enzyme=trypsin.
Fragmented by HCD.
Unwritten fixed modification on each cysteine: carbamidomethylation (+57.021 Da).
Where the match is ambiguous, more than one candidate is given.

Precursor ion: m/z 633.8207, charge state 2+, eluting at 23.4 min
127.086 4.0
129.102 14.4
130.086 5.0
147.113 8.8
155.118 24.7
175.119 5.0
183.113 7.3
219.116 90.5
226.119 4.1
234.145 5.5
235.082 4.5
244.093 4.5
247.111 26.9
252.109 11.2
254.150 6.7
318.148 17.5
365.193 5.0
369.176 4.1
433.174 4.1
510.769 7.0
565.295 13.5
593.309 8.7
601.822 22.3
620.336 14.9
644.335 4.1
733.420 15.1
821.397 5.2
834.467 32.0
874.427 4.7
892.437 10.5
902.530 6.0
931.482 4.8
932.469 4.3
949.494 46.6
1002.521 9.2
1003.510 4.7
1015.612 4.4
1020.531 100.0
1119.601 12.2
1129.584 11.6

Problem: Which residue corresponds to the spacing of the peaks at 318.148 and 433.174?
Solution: The observed gap, 115.026, agrees with the residue mass of aspartate (D), 115.027.

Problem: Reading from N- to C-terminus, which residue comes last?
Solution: K = lysine.

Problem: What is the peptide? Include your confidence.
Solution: M[Oxidation]VADTISRTEK [confident, 99%]

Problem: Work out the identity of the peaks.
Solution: 129.10 = y1-H2O; 130.09 = y1-NH3; 147.11 = y1; 183.11 = b2-CH4SO; 219.12 = a2; 247.11 = b2; 254.15 = b3-CH4SO; 318.15 = b3; 369.18 = b4-CH4SO; 433.17 = b4; 510.77 = y9++; 601.82 = parent-CH4SO++; 620.34 = y5; 733.42 = y6; 834.47 = y7; 931.48 = y8-H2O; 932.47 = y8-NH3; 949.49 = y8; 1002.52 = y9-H2O; 1003.51 = y9-NH3; 1020.53 = y9; 1119.60 = y10

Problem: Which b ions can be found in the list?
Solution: b2, b3 and b4.